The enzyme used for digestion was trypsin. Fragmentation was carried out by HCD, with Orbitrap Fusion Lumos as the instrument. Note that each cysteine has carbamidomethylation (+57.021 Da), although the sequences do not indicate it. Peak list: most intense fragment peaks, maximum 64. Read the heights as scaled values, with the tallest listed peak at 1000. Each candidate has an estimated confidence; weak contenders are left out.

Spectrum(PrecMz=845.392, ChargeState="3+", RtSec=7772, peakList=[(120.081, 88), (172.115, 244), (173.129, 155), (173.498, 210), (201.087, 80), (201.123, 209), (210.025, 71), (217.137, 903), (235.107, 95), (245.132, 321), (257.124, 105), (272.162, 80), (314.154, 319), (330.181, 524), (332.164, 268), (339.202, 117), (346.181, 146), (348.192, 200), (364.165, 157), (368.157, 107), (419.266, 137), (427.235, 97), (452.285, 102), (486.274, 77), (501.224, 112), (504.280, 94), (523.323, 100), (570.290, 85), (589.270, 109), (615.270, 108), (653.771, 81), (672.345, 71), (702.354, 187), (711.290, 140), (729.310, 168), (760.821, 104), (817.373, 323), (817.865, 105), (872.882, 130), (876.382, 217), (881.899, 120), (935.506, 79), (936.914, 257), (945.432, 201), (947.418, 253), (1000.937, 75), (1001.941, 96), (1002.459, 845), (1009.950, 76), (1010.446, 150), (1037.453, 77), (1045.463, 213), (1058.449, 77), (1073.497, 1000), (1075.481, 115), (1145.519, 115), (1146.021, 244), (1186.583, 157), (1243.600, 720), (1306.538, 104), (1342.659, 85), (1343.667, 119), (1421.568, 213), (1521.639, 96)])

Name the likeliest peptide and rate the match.
  MLSLAEQQLVDCAQAFNNHGCK (confidence 99%)

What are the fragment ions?
- imm. F, 120.081
- LS-CO internal, 173.129
- AE internal, 201.087
- LS internal, 201.123
- a(2)+, 217.137
- b(2)+, 245.132
- QQ internal, 257.124
- SLA internal, 272.162
- b(3)-H2O+, 314.154
- b(3)+, 332.164
- y(3)+, 364.165
- b(4)-H2O+, 427.235
- y(4)+, 501.224
- y(5)+, 615.270
- y(11)++, 653.771
- y(12)++, 711.290
- y(6)+, 729.310
- y(13)++, 760.821
- y(14)++, 817.373
- y(15)-NH3++, 872.882
- y(7)+, 876.382
- y(16)-NH3++, 936.914
- y(16)++, 945.432
- y(8)+, 947.418
- y(17)-H2O++, 1000.937
- y(17)++, 1009.950
- y(17)++ M+1, 1010.446
- y(18)++, 1045.463
- y(9)-NH3+, 1058.449
- y(9)+, 1075.481
- y(20)++, 1145.519
- y(20)++ M+1, 1146.021
- y(11)+, 1306.538
- y(12)+, 1421.568
Probable co-eluting peptide: FSLVGIAGQDLNEGNR (2+), giving b(2)+ 235.107, y(3)+ 346.181, b(3)+ 348.192, b(5)+ 504.280, y(5)+ 589.270, y(6)+ 702.354, y(9)+ 1002.459, y(10)+ 1073.497, y(11)+ 1186.583, y(12)+ 1243.600